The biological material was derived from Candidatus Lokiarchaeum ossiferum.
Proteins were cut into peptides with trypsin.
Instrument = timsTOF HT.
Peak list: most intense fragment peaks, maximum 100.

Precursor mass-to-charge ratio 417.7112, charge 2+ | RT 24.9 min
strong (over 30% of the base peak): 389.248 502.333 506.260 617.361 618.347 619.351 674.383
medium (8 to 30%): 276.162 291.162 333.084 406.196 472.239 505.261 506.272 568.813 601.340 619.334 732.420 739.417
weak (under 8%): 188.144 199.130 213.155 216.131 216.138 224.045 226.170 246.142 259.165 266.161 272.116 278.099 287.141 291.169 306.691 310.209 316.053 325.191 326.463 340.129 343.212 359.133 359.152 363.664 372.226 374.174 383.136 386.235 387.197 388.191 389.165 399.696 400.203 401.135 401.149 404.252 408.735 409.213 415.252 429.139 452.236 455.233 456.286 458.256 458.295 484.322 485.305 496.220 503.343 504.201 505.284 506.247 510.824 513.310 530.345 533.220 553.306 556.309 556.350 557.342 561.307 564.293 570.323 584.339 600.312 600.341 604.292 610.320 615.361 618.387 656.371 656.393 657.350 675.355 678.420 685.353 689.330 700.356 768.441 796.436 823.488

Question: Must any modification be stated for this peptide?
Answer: Reportable modification: yes; carbamidomethylation on C1.

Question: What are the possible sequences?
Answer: C[+57.0215]GDLLTR (0.99)

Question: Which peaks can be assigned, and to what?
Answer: 276.16 y2, 333.08 b3, 372.23 y3-NH3, 389.25 y3, 484.32 y4-H2O, 485.31 y4-NH3, 502.33 y4, 600.34 y5-NH3, 617.36 y5, 656.37 y6-H2O, 657.35 y6-NH3, 674.38 y6

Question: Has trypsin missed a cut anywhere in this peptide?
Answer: The peptide contains none.

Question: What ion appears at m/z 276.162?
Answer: Assignment for m/z 276.162: y2, i.e. the last 2 residues (TR), charge 1+.